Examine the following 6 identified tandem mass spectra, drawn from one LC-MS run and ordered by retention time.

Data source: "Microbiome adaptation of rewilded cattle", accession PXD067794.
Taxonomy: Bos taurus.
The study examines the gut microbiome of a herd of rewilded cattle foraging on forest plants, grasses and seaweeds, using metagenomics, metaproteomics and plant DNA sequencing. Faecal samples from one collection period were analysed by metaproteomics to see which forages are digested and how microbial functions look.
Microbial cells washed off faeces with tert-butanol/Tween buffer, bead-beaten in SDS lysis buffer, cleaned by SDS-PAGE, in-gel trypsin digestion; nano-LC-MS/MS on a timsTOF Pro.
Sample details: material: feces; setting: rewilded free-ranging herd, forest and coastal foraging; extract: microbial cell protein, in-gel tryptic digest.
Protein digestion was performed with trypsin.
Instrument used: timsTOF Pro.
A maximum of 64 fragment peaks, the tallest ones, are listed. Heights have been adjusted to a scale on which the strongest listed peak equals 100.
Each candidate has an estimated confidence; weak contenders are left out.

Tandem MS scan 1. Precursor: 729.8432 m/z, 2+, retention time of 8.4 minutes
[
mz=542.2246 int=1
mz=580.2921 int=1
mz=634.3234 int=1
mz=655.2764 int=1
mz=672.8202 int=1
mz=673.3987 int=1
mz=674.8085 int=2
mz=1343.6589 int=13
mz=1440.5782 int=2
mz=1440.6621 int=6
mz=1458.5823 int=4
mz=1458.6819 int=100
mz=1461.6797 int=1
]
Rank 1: DPSNQEDVEAAKR [90%]
Formula: C58H95N19O25
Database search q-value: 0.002
Neutral mass: 1457.672 Da
Interpreted peaks: b5 542.22, y10^2 580.29, y6 673.40, y12 1343.66, precursor 1458.68

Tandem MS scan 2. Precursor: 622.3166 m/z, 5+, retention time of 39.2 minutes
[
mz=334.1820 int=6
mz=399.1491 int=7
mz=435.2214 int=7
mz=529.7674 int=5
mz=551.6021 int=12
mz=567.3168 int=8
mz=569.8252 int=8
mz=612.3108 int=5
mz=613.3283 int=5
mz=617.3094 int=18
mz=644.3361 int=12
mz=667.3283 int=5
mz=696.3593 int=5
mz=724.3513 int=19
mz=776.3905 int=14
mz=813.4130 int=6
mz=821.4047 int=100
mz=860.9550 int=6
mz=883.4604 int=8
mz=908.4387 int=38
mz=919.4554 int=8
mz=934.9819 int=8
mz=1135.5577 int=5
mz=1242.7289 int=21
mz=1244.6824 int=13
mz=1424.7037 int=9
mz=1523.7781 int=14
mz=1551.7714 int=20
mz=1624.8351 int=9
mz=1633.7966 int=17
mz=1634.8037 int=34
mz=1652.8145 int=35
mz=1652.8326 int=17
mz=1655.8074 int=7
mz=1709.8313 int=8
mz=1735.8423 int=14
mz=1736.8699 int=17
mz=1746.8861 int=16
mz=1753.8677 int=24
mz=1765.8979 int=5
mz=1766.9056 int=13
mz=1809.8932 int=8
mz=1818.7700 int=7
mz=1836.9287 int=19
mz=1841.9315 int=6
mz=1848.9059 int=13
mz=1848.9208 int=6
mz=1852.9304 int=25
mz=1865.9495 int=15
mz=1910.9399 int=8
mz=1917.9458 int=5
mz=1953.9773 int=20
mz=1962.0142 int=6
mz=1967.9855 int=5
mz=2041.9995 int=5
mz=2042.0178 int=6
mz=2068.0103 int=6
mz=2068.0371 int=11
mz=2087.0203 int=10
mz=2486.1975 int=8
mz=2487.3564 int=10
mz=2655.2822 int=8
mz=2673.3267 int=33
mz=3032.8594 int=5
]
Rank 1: GYLTPNYEVKGHRDVQQTLSPGDELYK [90%]
Formula: C138H211N37O45
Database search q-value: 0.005
Neutral mass: 3106.547 Da
Interpreted peaks: b3 334.18, PGDE internal 399.15, b4 435.22, y11-NH3^2 617.31, y5 667.33, b18^3 696.36, y6 724.35, y7 821.40, y8 908.44, b20-NH3^2 1135.56, b17-H2O 1967.99, b18 2087.02, y23-H2O 2655.28, y23 2673.33

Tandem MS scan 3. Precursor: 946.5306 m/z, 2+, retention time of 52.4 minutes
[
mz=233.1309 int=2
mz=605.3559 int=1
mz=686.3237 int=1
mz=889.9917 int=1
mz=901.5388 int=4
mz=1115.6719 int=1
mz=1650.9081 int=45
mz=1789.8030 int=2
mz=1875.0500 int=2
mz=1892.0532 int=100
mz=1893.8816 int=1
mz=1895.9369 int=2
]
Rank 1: LQPYFQTLPVTTKLDK [90%]
Formula: C89H142N20O25
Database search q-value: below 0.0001
Neutral mass: 1891.047 Da
Interpreted peaks: y15^2 889.99, y8 901.54, y10 1115.67, y14 1650.91, precursor 1892.05

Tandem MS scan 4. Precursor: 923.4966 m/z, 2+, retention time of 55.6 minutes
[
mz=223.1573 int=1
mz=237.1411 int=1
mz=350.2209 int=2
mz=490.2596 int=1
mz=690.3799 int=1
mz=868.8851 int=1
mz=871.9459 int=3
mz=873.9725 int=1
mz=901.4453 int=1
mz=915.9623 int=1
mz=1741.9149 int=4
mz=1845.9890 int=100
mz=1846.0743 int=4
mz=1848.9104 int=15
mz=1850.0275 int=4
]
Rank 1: VHIFFQDGLVTVTQNK [90%]
Formula: C85H132N22O24
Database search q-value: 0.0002
Neutral mass: 1844.979 Da
Interpreted peaks: b3 350.22, y4 490.26, y6 690.38, y15^2 873.97, precursor 1845.99

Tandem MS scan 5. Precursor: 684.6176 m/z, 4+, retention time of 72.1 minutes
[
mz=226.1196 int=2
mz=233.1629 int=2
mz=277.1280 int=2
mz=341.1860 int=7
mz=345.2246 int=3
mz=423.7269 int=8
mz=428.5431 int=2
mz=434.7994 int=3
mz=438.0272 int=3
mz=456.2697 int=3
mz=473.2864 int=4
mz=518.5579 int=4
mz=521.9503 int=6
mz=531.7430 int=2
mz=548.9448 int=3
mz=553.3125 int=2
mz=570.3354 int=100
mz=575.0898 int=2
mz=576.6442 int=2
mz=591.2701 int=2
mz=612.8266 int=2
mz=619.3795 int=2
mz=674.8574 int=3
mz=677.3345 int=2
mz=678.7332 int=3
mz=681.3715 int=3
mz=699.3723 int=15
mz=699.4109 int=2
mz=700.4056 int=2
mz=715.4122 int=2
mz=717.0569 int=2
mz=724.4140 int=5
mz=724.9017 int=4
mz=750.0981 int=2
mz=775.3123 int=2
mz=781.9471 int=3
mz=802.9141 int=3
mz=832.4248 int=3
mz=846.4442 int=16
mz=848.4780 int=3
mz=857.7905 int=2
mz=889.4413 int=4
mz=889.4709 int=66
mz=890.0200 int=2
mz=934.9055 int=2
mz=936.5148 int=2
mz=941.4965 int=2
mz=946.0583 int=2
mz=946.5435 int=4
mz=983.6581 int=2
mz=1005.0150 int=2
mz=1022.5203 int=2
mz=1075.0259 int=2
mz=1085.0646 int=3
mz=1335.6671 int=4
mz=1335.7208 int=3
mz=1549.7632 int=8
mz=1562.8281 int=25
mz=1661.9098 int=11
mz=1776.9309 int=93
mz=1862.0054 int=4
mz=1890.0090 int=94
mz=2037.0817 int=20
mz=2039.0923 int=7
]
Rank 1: VKPQQLVQHFEIDVDIFEPQGIR [90%]
Formula: C125H195N33O36
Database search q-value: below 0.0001
Neutral mass: 2734.441 Da
Interpreted peaks: PQ internal 226.12, y6-H2O^2 341.19, y3 345.22, y7^2 423.73, y4 473.29, y5-NH3 553.31, y5 570.34, y6-H2O 681.37, y6 699.37, b12-H2O^2 715.41, b12^2 724.41, y7 846.44, b16-H2O^2 936.51, b13 1562.83, b14 1661.91, b15 1776.93, a16 1862.01, b16 1890.01, b17 2037.08

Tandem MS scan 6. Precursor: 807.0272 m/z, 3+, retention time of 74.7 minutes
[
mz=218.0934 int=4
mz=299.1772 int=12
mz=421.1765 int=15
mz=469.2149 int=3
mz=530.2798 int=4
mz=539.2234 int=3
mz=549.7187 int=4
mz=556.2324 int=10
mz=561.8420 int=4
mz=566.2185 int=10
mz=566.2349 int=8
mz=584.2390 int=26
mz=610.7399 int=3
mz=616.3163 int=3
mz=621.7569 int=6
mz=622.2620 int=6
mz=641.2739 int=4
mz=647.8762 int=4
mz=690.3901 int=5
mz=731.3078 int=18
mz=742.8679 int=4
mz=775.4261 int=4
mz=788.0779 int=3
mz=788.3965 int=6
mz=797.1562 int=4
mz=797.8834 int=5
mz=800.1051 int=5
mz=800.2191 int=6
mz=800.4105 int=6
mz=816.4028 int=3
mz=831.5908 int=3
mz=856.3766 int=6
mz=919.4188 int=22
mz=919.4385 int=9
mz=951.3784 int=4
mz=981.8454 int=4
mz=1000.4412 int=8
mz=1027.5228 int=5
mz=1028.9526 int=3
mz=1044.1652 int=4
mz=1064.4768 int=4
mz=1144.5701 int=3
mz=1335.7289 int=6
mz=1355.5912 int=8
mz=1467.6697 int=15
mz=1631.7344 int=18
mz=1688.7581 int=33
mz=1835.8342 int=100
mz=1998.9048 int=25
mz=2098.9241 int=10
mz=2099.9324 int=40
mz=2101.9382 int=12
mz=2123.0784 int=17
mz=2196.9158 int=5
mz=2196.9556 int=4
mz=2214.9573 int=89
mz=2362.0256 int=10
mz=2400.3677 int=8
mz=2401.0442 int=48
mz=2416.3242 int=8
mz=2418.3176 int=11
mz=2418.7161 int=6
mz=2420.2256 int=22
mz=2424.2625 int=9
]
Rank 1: GFDTYFGYLLGSEDYYSHER [99%]
Formula: C112H147N25O36
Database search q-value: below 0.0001
Neutral mass: 2418.060 Da
Interpreted peaks: b4 421.18, y8^2 549.72, b5-H2O 566.22, b5 584.24, y10^2 621.76, y10^2 13C 622.26, b6 731.31, b8 951.38, b9 1064.48, y11 1355.59, y13 1631.73, y14 1688.76, y15 1835.83, y16 1998.90, y17 2099.93, y18-H2O 2196.96, y18 2214.96, y19 2362.03